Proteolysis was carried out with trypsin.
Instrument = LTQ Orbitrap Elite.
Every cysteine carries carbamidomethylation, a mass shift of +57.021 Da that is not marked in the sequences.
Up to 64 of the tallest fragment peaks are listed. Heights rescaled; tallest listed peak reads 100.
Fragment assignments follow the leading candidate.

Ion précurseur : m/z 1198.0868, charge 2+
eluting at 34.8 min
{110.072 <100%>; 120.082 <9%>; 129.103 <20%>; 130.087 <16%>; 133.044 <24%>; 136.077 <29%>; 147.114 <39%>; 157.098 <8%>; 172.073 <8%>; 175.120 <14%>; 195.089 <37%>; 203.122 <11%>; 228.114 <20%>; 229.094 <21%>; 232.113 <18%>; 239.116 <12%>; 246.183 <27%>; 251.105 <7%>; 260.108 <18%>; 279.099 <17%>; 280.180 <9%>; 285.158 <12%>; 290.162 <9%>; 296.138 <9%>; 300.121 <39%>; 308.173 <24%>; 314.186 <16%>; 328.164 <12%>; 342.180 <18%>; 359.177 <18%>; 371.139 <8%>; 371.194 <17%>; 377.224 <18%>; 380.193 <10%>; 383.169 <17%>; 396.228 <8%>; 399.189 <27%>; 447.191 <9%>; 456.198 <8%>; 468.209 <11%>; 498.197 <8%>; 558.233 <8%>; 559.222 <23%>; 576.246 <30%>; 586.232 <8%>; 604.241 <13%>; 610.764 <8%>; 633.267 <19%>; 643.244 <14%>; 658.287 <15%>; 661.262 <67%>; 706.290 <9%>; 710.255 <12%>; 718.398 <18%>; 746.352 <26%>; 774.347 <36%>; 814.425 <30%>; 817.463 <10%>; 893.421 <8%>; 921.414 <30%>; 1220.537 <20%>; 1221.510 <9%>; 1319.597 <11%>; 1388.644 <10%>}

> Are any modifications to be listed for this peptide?
No modifications to list.

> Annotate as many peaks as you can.
147.114 = y1 | 246.183 = y2 | 377.224 = y3 | 718.398 = y7 | 817.463 = y8 | 279.099 = b2 | 604.241 = b5 | 661.262 = b6 | 774.347 = b7 | 921.414 = b8 | 1220.537 = b11 | 610.764 = b11++ | 1319.597 = b12 | 129.103 = y1-H2O | 130.087 = y1-NH3 | 586.232 = b5-H2O | 251.105 = a2 | 576.246 = a5 | 633.267 = a6 | 746.352 = a7 | 893.421 = a8 | 157.098 = int VG | 172.073 = int GN | 195.089 = int HG | 229.094 = int GGN | 232.113 = int VC-CO | 239.116 = int TH | 260.108 = int VC | 285.158 = int GNL | 296.138 = int THG | 300.121 = int PSD | 308.173 = int HGI | 328.164 = int VGGN | 342.180 = int GGNL | 359.177 = int VCV | 383.169 = int STHG | 399.189 = int PSDV | 447.191 = int FPSD | 559.222 = int PSDVC | 658.287 = int PSDVCV | 110.072 = H immonium | 120.082 = F immonium | 133.044 = C(cam) immonium | 136.077 = Y immonium

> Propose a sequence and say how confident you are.
YDSTHGIFPSDVCVVGGNLMVK
Certainty: 0.99